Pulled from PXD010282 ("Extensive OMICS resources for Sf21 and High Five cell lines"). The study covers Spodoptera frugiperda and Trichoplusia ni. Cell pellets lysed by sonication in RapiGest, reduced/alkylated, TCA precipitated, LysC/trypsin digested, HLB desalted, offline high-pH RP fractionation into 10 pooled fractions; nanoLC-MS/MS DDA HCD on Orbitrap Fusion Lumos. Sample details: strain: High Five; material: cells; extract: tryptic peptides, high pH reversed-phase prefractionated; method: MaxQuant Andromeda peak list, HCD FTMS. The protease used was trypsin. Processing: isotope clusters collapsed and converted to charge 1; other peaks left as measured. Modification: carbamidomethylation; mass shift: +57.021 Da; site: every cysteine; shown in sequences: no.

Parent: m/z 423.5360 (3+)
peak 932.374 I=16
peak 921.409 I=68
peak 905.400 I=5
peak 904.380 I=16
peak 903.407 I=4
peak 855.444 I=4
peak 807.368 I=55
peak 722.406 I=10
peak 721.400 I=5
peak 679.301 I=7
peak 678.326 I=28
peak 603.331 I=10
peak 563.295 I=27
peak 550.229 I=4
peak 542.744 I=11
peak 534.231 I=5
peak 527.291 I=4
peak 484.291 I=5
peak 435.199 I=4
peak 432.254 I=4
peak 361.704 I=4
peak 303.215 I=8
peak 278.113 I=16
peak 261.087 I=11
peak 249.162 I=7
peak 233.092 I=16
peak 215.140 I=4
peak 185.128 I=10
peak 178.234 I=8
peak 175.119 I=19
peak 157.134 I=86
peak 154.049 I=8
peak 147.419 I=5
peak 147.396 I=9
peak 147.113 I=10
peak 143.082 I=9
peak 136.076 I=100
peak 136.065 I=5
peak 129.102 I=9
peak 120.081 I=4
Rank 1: AIYNEDMERK
Confidence: 99%
Not ruled out: nothing close
Modifications: none; Chemical formula: C53H85N15O19S; Monoisotopic mass: 1267.5867 Da; Mass error: -0.4 ppm; Bond coverage: 8 of 9; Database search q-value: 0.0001; Measured neutral mass: 1267.586 Da; Order not fixed by the main ion series: A1-I2
Peak annotations: 136.076 imm(Y); 157.134 a2; 921.409 y7; 807.368 y6; 678.326 y5; 563.295 y4; 278.113 YN internal; 904.380 y7-NH3; 542.744 y8++; 185.128 b2; 147.113 y1; 129.102 y1-H2O; 303.215 y2; 534.231 y8-NH3++; 903.407 y7-H2O; 432.254 y3